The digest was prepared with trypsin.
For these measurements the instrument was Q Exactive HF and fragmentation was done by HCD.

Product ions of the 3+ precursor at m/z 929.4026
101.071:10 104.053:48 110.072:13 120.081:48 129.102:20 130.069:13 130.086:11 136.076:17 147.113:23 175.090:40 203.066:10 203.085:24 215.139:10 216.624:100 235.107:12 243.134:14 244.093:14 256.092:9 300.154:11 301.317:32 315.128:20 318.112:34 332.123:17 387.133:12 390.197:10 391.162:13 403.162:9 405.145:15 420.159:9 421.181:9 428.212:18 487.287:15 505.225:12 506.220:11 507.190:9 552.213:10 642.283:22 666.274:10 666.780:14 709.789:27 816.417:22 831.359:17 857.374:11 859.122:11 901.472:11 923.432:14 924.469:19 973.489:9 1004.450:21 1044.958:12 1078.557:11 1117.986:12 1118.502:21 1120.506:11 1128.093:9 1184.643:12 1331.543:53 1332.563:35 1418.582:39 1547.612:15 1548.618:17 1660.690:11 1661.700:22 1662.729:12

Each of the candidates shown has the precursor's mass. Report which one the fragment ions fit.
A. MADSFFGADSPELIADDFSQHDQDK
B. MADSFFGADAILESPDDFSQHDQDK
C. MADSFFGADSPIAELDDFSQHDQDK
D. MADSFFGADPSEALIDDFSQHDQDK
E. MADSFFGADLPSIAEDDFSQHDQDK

It is B, MADSFFGADAILESPDDFSQHDQDK.

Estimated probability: 99%
Ions assigned: 1331.543 = y11+ | 104.053 = M immonium | 120.081 = F immonium | 175.090 = a2+ | 1418.582 = y12+ | 318.112 = b3+ | 709.789 = y12++ | 203.085 = b2+ | 147.113 = y1+ | 642.283 = y5+ | 1004.450 = y8+ | 129.102 = y1-H2O+ | 315.128 = int GADA | 1548.618 = y13+ isotope | 405.145 = b4+ | 1547.612 = y13+ | 243.134 = int LE | 666.780 = y11++ isotope | 244.093 = int DQ | 110.072 = H immonium | 391.162 = int FGAD | 505.225 = y4+ | 387.133 = b4-H2O+ | 1117.986 = y20++ | 235.107 = int SF | 130.086 = y1-NH3+ | 857.374 = y7+ | 1660.690 = y14+ | 300.154 = int DAI | 203.066 = int DS | 390.197 = y3+ | 101.071 = Q immonium | 666.274 = y11++ | 552.213 = b5+ | 215.139 = int LE-CO